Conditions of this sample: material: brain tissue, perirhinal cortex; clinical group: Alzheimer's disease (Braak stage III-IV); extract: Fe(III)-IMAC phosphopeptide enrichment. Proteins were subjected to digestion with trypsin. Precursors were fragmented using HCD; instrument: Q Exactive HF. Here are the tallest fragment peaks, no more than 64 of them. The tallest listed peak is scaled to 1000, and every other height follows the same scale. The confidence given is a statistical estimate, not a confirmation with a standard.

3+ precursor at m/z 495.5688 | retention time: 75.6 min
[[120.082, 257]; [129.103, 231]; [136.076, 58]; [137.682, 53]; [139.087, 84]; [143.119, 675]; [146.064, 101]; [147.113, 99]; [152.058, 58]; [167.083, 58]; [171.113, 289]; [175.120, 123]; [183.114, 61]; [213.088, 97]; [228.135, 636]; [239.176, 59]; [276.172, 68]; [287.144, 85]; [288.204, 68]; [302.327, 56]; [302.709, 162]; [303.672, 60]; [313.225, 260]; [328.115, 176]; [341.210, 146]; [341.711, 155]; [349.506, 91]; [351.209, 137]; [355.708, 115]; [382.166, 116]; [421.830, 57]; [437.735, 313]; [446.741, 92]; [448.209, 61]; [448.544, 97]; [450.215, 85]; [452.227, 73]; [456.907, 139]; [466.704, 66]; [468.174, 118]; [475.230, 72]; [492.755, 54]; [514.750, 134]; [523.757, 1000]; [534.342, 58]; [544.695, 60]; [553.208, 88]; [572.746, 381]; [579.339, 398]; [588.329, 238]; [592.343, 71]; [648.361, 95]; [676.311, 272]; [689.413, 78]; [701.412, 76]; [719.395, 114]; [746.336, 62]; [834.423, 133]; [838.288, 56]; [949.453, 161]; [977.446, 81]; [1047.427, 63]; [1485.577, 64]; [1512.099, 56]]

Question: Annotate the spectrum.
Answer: y1 at 175.120, y2 at 288.204, y5 at 579.339, y6 at 746.336, y8^2 at 466.704, y9 at 1047.427, y10^2 at 572.746, b2 at 171.113, b3 at 228.135, y6-H3PO4 at 648.361, y7-H3PO4 at 719.395, y8-H3PO4 at 834.423, y9-H3PO4 at 949.453, y9-H3PO4^2 at 475.230, y10-H3PO4^2 at 523.757, a2 at 143.119, internal-PD at 213.088, internal-PDD at 328.115

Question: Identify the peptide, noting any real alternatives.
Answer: GLGLPDDAS(+79.97)PGHLR
Reliability: 0.99

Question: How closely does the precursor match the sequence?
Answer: +1.7 ppm, based on a calculated m/z of 495.5680.

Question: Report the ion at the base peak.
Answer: The ion y10-H3PO4^2 gives the peak at m/z 523.757; it corresponds to the last 10 residues (PDDASPGHLR), charge 2+ after loss of phosphoric acid.

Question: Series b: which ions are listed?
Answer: b2 and b3.